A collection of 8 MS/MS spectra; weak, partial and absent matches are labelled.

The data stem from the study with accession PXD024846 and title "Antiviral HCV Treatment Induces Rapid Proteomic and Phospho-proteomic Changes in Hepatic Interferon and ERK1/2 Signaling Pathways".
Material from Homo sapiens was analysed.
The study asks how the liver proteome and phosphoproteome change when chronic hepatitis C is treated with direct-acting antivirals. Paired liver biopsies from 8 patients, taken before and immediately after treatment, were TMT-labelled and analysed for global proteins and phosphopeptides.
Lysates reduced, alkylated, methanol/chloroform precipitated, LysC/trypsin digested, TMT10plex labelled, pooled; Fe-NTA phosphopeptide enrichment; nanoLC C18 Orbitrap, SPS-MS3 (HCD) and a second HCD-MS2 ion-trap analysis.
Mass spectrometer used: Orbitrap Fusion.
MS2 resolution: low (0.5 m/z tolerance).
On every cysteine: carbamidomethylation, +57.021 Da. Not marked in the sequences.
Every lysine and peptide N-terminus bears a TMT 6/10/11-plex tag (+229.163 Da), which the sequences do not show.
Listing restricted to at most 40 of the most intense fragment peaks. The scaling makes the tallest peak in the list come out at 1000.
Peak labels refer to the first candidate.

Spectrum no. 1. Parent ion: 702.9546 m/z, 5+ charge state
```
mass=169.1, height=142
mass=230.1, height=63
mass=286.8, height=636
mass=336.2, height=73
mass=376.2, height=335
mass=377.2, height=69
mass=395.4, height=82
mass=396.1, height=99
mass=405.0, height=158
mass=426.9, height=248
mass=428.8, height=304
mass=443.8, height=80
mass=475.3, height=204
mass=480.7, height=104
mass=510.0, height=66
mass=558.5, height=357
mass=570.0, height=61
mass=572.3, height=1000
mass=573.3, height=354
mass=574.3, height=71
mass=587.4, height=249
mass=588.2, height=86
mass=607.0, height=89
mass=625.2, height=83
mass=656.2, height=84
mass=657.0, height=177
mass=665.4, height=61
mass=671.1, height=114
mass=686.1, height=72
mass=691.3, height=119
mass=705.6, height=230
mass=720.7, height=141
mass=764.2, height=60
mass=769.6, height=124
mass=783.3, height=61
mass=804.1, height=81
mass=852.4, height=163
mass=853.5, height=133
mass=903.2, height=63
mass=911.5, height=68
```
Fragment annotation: none made
Best match: not identified

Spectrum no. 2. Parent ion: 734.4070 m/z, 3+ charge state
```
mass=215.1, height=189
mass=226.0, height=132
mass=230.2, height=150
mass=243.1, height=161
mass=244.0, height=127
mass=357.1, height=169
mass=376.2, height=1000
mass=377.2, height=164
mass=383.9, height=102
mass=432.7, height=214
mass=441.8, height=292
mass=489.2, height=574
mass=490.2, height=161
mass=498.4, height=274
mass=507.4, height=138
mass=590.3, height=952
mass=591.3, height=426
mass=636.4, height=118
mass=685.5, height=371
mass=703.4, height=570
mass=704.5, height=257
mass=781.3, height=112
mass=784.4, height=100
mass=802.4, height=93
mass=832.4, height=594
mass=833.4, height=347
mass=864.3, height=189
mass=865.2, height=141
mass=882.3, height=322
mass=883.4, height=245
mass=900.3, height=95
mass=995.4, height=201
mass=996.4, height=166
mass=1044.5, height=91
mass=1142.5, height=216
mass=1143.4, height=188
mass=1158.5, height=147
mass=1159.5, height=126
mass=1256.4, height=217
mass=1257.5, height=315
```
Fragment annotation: 376.2 y1; 377.2 y1 M+1; 489.2 y2; 490.2 y2 M+1; 498.4 b7-H2O++; 507.4 b7++; 590.3 y3; 591.3 y3 M+1; 636.4 b10-H3PO4++; 685.5 b10++; 703.4 y4; 704.5 y4 M+1; 781.3 b5-H2O; 802.4 b6-H3PO4; 832.4 y5; 833.4 y5 M+1; 864.3 b14-H3PO4++; 882.3 b6-H2O; 900.3 b6; 995.4 b7-H2O; 1044.5 b8-H3PO4; 1142.5 b8; 1143.4 b8 M+1; 1158.5 b9-H3PO4; 1159.5 b9-H3PO4 M+1; 1256.4 b9
Best match: LS[Phospho]TSTTIENIEITIK (confidence 40%); LSTS[Phospho]TTIENIEITIK (confidence 30%); LST[Phospho]STTIENIEITIK (confidence 20%)
The doubt is over which residue is modified.
Protein: Gamma-adducin (ADD3, Q9UEY8)

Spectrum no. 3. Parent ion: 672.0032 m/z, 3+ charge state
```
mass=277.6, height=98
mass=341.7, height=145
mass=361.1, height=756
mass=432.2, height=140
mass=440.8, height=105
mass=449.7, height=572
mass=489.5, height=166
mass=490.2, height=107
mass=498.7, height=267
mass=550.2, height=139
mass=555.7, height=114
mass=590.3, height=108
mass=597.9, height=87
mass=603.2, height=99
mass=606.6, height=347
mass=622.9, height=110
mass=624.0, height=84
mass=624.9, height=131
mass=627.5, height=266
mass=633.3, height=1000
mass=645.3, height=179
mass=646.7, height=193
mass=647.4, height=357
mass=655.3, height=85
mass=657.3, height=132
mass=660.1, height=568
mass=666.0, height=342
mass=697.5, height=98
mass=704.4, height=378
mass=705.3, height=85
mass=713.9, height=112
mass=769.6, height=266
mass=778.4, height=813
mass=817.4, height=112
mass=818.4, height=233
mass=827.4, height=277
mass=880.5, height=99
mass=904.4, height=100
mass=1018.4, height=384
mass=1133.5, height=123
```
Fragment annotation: 277.6 b3-H3PO4++; 341.7 b4-H3PO4++; 361.1 y2; 449.7 b6-H3PO4++; 490.2 y3; 498.7 b6++; 550.2 b8-H3PO4++; 555.7 b7++; 590.3 b8-H2O++; 603.2 y4; 606.6 b9-H3PO4++; 646.7 b9-H2O++; 657.3 b10-H3PO4++; 666.0 prec-H2O+++; 697.5 b10-H2O++; 704.4 y5; 705.3 y5 M+1; 713.9 b11-H3PO4++; 778.4 b12-H3PO4++; 817.4 y6; 818.4 b12-H2O++; 827.4 b12++; 904.4 y7; 1018.4 y8; 1133.5 y9
Best match: RVS[Phospho]QTDNSITLEWR (confidence 95%)
Formula: C80[13C]4H138N24[15N]O30P; Calculated mass: 2012.9884 Da; Bond coverage: 8 of 13; Protein: Tenascin (TNC, P24821)

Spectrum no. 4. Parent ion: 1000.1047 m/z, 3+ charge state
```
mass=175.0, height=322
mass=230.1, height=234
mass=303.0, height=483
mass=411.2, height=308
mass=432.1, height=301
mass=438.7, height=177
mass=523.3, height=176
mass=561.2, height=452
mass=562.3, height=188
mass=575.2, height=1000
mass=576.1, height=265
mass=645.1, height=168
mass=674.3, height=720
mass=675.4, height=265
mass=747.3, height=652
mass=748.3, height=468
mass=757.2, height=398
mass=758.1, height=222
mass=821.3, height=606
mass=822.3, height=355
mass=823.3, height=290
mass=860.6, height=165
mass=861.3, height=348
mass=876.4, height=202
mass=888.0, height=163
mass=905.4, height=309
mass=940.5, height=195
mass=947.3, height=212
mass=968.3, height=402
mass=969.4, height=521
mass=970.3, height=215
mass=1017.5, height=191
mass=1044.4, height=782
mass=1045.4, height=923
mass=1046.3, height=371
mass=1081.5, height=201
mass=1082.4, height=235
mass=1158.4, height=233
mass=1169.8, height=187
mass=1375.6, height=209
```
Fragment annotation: 175.0 y1; 303.0 y2; 411.2 b5++; 432.1 y3; 561.2 y4; 562.3 y4 M+1; 575.2 b3; 576.1 b3 M+1; 674.3 b4; 675.4 b4 M+1; 747.3 y5; 821.3 b5; 822.3 b5 M+1; 940.5 a6; 947.3 y7; 968.3 b6; 1017.5 b15-H2O++; 1044.4 y8; 1081.5 b7; 1158.4 y9; 1375.6 y11-NH3
Best match: TEDVM[Oxidation]FIS[Phospho]DNESFNPSLWEEQR (confidence 75%); TEDVM[Oxidation]FISDNES[Phospho]FNPSLWEEQR (confidence 25%)
The doubt is over which residue is modified.
Protein: Erbin (ERBIN, Q96RT1)

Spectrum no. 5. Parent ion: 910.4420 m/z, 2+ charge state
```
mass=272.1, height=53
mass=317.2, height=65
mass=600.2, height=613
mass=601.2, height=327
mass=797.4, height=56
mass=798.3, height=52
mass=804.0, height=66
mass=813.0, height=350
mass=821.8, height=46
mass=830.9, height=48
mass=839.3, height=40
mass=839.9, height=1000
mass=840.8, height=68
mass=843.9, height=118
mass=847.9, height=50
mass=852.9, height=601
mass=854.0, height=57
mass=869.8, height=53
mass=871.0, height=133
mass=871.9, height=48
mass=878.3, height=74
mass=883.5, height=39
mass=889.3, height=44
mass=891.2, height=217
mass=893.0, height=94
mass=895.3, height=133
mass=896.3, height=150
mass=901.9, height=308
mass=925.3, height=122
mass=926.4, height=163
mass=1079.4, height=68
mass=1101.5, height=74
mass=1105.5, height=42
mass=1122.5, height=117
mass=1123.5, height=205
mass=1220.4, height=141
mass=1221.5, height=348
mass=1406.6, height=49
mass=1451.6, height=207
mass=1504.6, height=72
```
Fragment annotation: none made
Best match: no peptide assigned

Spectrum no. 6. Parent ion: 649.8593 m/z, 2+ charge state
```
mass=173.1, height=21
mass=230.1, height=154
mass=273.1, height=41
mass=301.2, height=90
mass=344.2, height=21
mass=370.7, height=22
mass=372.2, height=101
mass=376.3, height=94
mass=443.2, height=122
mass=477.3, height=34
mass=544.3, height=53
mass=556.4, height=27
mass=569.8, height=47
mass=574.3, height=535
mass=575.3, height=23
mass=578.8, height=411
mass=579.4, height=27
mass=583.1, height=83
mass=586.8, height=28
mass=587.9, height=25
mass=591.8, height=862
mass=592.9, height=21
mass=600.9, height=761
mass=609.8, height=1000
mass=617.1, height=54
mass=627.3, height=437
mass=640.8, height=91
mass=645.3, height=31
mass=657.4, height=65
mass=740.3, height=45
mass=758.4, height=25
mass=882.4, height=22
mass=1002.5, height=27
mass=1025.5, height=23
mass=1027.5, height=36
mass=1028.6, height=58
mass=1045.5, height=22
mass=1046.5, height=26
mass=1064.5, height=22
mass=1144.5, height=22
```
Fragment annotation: 273.1 a1; 301.2 b1; 344.2 a2; 372.2 b2; 376.3 y1; 443.2 b3; 477.3 y2; 544.3 b4; 556.4 y3-H2O; 574.3 y3; 575.3 y3 M+1; 600.9 prec-H3PO4++; 627.3 b5-H3PO4; 640.8 prec-H2O++; 657.4 y4-H3PO4; 758.4 y5-H3PO4
Best match: AAATT[Phospho]PTK (confidence 98%)
Formula: C48[13C]8H98N11[15N]2O19P; Calculated mass: 1297.7049 Da; Bond coverage: 7 of 7; Protein: Synaptopodin (SYNPO, Q8N3V7)

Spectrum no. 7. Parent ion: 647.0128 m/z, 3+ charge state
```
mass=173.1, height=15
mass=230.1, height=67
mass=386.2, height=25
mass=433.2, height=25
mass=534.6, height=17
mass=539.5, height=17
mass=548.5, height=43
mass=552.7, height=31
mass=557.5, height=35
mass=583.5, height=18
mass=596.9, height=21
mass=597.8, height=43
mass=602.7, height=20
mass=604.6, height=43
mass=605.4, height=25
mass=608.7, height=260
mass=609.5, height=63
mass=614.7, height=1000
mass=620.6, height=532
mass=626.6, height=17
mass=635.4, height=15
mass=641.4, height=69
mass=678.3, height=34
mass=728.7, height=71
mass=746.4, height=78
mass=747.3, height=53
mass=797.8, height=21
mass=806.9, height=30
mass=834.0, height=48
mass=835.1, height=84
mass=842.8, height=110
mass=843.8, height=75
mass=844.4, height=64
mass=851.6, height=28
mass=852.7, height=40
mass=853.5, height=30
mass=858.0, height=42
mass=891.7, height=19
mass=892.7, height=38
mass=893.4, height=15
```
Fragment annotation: 386.2 b2-H3PO4; 433.2 y2; 548.5 b6-H3PO4++; 596.9 b7-H3PO4++; 614.7 prec-H3PO4+++; 728.7 y9++; 746.4 y5
Best match: S[Phospho]STHNKPSEGK (confidence 55%); SS[Phospho]THNKPSEGK (confidence 25%); SST[Phospho]HNKPSEGK (confidence 15%)
The doubt is over which residue is modified.
Protein: SPATS2-like protein (SPATS2L, Q9NUQ6)

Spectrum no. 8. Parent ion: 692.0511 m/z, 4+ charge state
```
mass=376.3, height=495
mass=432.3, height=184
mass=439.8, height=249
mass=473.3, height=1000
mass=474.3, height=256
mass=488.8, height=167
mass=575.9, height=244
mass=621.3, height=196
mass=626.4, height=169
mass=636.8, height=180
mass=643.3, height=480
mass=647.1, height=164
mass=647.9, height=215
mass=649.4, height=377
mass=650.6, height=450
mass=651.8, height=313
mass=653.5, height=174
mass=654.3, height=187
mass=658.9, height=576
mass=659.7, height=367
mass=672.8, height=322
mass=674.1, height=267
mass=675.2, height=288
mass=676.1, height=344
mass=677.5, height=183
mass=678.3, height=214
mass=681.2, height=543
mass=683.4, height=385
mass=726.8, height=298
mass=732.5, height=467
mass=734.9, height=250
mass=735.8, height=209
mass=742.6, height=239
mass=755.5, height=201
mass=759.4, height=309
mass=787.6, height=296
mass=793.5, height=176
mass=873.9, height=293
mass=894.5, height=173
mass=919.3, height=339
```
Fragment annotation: 376.3 y1; 432.3 y5++; 473.3 y2; 474.3 y2 M+1; 488.8 y6++; 575.9 y8++; 621.3 b9-H3PO4++; 649.4 y9++; 654.3 b4; 734.9 b10++; 759.4 b11-H3PO4++; 787.6 y11++
Best match: SVAS[Phospho]NQS[Phospho]EM[Oxidation]EFSSLQDM[Oxidation]PK (confidence 40%); S[Phospho]VAS[Phospho]NQSEM[Oxidation]EFSSLQDM[Oxidation]PK (confidence 25%); S[Phospho]VASNQS[Phospho]EM[Oxidation]EFSSLQDM[Oxidation]PK (confidence 25%)
The doubt is over which residue is modified.
Protein: Cell cycle and apoptosis regulator protein 2 (CCAR2, Q8N163)